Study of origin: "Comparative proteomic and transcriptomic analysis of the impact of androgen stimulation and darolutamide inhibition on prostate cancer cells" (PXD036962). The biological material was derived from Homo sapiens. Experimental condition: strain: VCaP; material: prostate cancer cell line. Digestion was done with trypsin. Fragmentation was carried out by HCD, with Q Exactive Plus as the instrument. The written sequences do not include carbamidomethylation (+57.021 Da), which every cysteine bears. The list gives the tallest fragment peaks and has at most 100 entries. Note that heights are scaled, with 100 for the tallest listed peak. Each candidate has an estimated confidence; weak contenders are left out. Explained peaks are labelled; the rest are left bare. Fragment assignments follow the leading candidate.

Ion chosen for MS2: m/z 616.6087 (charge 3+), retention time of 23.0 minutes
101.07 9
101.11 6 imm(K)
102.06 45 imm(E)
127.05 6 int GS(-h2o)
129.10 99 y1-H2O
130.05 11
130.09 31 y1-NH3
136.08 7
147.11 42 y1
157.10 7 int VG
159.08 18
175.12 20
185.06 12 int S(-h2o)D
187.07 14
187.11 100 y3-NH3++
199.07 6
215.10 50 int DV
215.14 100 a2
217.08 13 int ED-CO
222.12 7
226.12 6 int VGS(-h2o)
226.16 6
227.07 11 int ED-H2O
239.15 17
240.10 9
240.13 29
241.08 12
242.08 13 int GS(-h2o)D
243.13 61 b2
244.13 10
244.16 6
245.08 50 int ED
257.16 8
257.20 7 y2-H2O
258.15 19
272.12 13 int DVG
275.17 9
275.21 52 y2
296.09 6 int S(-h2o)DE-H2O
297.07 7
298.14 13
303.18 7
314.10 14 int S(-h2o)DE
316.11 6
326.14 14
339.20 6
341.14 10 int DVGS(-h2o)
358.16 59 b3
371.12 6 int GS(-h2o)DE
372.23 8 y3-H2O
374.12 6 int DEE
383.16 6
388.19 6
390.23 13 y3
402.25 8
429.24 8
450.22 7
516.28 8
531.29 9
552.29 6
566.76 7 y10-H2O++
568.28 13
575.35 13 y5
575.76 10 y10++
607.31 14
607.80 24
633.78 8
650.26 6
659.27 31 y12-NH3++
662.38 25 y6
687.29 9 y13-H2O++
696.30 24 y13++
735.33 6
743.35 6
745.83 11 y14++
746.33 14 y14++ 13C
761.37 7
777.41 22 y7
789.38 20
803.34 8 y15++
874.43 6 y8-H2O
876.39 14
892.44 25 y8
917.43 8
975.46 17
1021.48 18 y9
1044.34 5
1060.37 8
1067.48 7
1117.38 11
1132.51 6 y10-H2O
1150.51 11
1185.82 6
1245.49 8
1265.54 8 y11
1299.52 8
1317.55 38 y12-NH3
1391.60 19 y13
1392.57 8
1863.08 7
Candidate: IEDVGS(-h2o)DEEDDSGKDKK
Match confidence: tentative
Next best: IEDVGSD(-h2o)EEDDSGKDKK (doubtful)
Measured neutral mass: 1846.804 Da